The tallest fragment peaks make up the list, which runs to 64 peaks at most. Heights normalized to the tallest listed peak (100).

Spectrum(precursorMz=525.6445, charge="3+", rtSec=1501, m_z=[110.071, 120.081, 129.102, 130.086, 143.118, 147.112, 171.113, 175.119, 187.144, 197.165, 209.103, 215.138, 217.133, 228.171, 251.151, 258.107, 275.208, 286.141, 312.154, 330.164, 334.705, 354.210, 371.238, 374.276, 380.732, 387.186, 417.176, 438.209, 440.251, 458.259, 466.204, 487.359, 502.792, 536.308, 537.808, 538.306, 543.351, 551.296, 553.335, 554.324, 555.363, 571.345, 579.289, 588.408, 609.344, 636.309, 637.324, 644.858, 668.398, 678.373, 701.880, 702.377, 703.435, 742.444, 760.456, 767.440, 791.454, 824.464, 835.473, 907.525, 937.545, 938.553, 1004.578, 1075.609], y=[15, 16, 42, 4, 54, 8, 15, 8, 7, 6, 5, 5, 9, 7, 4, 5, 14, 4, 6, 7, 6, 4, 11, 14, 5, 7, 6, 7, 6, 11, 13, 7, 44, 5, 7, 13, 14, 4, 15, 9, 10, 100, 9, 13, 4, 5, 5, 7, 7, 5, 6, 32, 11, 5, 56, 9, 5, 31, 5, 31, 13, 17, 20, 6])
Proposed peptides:
  KIESLPFGDTIVKK (confidence 0.99)
PTMs: none
Elemental formula: C73H123N17O21
Calculated mass: 1573.9079 Da
Precursor error: +2.4 ppm
Share of listed intensity explained: 57%
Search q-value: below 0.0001
Species: Akkermansia muciniphila
Precursor neutral mass: 1573.912 Da
Labelled peaks: 120.081 is imm. F, 129.102 is y1-H2O, 130.086 is y1-NH3, 147.112 is y1, 187.144 is int(TI-CO), 215.138 is int(TI), 228.171 is int(VK), 275.208 is y2, 312.154 is int(IES-H2O), 330.164 is int(IES), 334.705 is b6^2, 374.276 is y3, 380.732 is y7^2, 387.186 is int(GDTI), 417.176 is int(PFGD), 440.251 is b4-H2O, 458.259 is b4, 487.359 is y4, 502.792 is y9^2, 543.351 is a5, 553.335 is b5-H2O, 571.345 is b5, 588.408 is y5, 668.398 is b6, 703.435 is y6, 742.444 is y7-H2O, 760.456 is y7, 907.525 is y8, 1004.578 is y9
Probably co-isolated: AVDAAAHLGPDALPVR (3+), giving 171.113 is b2, 175.119 is y1, 286.141 is b3, 371.238 is y3, 555.363 is y5, 636.309 is b7, 767.440 is y7, 824.464 is y8, 937.545 is y9

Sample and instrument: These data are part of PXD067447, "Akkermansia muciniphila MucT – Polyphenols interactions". Source organism: Akkermansia muciniphila ATCC BAA-835. The sample: strain: MucT (ATCC BAA-835); material: cells; medium: basal medium; treatment: vehicle control; time: 21 h. Peptides were produced with trypsin as the protease. Instrument = Orbitrap Exploris 480; fragmentation = HCD.